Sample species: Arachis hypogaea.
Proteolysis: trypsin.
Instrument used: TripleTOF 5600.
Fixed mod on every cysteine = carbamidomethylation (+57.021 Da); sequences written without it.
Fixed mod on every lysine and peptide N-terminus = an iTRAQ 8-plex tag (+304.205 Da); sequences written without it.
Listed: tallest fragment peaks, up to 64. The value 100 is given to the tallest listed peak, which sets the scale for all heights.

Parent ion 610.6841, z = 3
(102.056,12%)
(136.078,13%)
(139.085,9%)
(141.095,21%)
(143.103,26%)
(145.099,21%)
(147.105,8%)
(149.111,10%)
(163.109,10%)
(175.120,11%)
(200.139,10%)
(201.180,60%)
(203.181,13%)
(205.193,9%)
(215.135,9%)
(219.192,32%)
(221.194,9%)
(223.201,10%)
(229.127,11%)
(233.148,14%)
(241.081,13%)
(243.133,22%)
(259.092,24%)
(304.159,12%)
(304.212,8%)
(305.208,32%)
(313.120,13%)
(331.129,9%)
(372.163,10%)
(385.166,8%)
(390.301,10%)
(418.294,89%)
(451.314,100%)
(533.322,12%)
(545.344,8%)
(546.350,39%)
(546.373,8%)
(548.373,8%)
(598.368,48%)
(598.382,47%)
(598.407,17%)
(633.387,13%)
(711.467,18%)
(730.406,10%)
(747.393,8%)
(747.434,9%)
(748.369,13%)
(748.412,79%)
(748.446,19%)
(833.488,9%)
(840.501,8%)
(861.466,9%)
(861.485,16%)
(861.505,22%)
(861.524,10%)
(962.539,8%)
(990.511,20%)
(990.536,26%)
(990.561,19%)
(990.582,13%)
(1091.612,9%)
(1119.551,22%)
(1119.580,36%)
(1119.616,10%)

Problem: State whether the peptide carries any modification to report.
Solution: No, there is none to report.

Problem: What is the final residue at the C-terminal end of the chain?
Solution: Lysine, K.

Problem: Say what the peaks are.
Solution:
451.314: y1
598.382: y2
711.467: y3
840.501: y4
418.294: b1
546.350: b2
633.387: b3
748.412: b4
861.505: b5
990.536: b6
1119.580: b7
730.406: b4-18
390.301: a1
962.539: a6
102.056: immonium E
305.208: intact tag

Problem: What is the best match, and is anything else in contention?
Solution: IQSDLEELFK
Chance of being right: 99%

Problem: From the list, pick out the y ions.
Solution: y1, y2, y3 and y4.

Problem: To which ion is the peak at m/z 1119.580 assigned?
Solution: You are looking at b7 at m/z 1119.580, which corresponds to the first 7 residues (IQSDLEE), charge 1+.

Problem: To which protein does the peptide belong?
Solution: Uncharacterized protein (Ahy_A08g037763, A0A445BRQ3), residues 751 to 760; it is shared, with other genes numbering 1.

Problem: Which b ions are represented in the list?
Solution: b1, b2, b3, b4, b5, b6 and b7.